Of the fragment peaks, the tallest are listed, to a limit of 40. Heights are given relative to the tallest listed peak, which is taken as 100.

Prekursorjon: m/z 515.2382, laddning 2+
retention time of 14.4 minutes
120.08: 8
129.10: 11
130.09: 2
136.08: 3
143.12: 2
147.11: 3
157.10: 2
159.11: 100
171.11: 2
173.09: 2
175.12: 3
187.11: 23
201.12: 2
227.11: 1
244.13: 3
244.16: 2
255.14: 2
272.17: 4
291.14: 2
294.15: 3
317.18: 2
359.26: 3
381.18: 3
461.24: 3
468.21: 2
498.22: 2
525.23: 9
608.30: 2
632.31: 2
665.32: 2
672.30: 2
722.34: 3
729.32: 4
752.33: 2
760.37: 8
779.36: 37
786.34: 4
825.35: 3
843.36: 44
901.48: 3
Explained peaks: 147.11 = y1 +K; 294.15 = y2 +M[Oxidation]; 381.18 = y3 +S; 468.21 = y4 +S; 525.23 = y5 +G; 672.30 = y6 +F; 729.32 = y7 +G; 786.34 = y8 +G; 843.36 = y9 +G; 187.11 = b2 +SV; 244.13 = b3 +G; 129.10 = y1-H2O; 130.09 = y1-NH3; 461.24 = y5-CH4SO; 608.30 = y6-CH4SO; 665.32 = y7-CH4SO; 722.34 = y8-CH4SO; 779.36 = y9-CH4SO; 825.35 = y9-H2O; 159.11 = a2; 157.10 = int VG; 120.08 = immonium F
Candidate peptides: {"SVGGGFGSSM[Oxidation]K": "firm"}
Modified residues: oxidation on M10; Molecular formula: C42H68N12O16S; Precursor error: +2.1 ppm; Share of listed intensity explained: 86%; Bond coverage: 9 of 10; Protein match: RNA helicase (ddx-19, Q22308); Protein positions: 224-234; Species: Caenorhabditis elegans; Observed mass: 1028.462 Da; Residues whose order the peaks leave open: S1-V2

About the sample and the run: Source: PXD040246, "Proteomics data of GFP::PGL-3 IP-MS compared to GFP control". Sample: Caenorhabditis elegans. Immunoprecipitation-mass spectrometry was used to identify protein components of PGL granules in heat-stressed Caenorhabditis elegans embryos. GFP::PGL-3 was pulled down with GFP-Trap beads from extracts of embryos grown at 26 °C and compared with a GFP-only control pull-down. Recorded for this sample: material: embryos; treatment: heat stress (26 °C); extract: GFP-Trap immunoprecipitation. Proteolysis was carried out with trypsin. The spectra come from Orbitrap Exploris 480, and fragmentation was by HCD.